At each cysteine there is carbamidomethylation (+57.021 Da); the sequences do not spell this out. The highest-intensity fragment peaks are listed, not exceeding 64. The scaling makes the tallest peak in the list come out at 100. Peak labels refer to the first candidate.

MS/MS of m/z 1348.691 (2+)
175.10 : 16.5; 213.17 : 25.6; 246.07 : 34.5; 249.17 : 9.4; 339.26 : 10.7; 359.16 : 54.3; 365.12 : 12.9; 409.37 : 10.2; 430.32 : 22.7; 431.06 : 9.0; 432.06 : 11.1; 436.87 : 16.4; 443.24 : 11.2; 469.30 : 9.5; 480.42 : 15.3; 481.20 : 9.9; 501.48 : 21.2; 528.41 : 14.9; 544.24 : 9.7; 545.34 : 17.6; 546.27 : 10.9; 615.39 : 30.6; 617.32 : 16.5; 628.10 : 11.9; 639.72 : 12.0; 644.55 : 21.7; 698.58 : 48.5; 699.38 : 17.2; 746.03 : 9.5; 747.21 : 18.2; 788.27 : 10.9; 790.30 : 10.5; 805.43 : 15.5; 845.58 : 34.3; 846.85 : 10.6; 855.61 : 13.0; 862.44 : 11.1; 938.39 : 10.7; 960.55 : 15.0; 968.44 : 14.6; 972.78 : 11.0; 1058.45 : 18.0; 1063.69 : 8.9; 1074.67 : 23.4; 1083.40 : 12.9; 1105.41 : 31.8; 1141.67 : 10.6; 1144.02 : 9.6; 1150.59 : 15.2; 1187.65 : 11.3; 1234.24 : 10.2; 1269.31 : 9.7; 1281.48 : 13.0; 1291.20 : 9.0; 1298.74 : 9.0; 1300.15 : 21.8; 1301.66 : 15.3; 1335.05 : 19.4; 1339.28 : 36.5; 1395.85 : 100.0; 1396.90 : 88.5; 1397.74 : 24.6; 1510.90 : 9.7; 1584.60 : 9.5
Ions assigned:
* 175.10 = y1 +R
* 246.07 = y2 +A
* 359.16 = y3 +L
* 430.32 = y4 +A
* 501.48 = y5 +A
* 615.39 = y6 +N
* 845.58 = y8 +VM
* 960.55 = y9 +D
* 1298.74 = y12 +PQL
* 1395.85 = y13 +P
* 698.58 = y13^2
* 213.17 = b2 +VL
* 644.55 = b6
* 1074.67 = b10
* 1187.65 = b11 +L
* 1301.66 = b12 +N
* 480.42 = b5-NH3
* 469.30 = a5
* 1339.28 = parent-H2O^2
* 1396.90 = y13+i
Call: VLAVNFADDELNPPQLDVMNAALAR
Certainty: secure
Modified residues: none | Chemical formula: C118H190N32O38S | Monoisotopic mass: 2695.3640 Da | Bonds covered: 14 of 24 | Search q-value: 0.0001 | Stretches of unproven order: V1-L2, A3-F6, A7-E10, P14-L16, V18-M19

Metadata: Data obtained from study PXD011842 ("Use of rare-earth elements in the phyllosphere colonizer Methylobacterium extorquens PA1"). The sample comes from Methylorubrum extorquens PA1. Protein cleavage by trypsin. Instrument used: Orbitrap Fusion. Fragmentation used: HCD. Fragment tolerance: 0.5 m/z.